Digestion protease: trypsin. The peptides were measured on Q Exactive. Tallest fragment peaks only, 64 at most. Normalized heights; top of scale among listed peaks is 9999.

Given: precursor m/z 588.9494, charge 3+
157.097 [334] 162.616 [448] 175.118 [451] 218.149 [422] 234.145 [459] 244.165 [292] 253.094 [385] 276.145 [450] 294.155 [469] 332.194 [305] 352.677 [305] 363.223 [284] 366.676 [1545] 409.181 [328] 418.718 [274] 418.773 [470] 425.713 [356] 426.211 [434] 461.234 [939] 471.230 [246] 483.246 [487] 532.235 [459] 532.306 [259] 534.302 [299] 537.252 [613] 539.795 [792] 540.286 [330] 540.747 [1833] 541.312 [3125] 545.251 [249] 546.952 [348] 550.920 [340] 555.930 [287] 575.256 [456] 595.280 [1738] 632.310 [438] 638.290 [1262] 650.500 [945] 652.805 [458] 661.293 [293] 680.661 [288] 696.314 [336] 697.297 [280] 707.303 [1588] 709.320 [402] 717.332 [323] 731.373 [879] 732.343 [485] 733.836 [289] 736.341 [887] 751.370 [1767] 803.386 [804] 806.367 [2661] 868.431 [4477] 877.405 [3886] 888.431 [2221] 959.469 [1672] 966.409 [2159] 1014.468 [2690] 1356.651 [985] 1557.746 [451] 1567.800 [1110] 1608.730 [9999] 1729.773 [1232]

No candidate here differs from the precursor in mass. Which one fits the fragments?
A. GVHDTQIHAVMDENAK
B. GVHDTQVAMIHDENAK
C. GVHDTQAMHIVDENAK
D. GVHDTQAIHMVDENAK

Best fit: A
Number of matched b and y ions: 19 for A, 12 for B, 13 for C and 15 for D.

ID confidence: 0.99
Peak annotations:
- b2, 157.097
- y2, 218.149
- internal-HD, 253.094
- b3-H2O, 276.145
- b3, 294.155
- y3, 332.194
- b4, 409.181
- y4, 461.234
- b9-H2O 2+, 471.230
- b6, 638.290
- b12 2+, 652.805
- y6, 707.303
- b13 2+, 717.332
- y13 2+, 736.341
- b7, 751.370
- y7, 806.367
- y8, 877.405
- b8, 888.431
- b9, 959.469
- y9, 1014.468
- y12, 1356.651
- y14, 1608.730